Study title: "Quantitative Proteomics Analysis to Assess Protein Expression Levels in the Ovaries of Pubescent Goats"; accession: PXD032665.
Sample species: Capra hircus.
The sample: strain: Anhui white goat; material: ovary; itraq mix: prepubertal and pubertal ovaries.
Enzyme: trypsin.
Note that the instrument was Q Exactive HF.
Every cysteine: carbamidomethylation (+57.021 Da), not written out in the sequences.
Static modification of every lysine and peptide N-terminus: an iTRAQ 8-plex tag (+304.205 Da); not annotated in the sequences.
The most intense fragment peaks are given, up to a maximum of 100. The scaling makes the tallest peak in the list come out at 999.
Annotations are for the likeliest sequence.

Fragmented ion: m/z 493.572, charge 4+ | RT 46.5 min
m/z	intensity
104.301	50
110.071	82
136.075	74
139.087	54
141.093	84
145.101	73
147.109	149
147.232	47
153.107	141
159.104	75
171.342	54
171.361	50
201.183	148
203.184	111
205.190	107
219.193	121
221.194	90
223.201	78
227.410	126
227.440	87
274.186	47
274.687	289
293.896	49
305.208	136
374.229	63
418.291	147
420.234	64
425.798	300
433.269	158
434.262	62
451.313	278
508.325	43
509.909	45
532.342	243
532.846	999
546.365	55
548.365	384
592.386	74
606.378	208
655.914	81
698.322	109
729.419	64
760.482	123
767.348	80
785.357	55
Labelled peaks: 274.687 = y2++; 305.208 = whole tag; 418.291 = b1; 425.798 = b2++; 451.313 = y1; 532.846 = b4++; 548.365 = y2; 606.378 = b5++; 655.914 = b6++
Best hit: IKVDFVIPK
Estimated confidence: confident, 99%
Other contenders: -
Chemical formula: C73[13C]21H159N20[15N]3O21
Calculated mass: 1970.2696 Da
Bond coverage: 7 of 8
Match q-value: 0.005
Observed mass: 1970.259 Da
Stretches of unproven order: V3-D4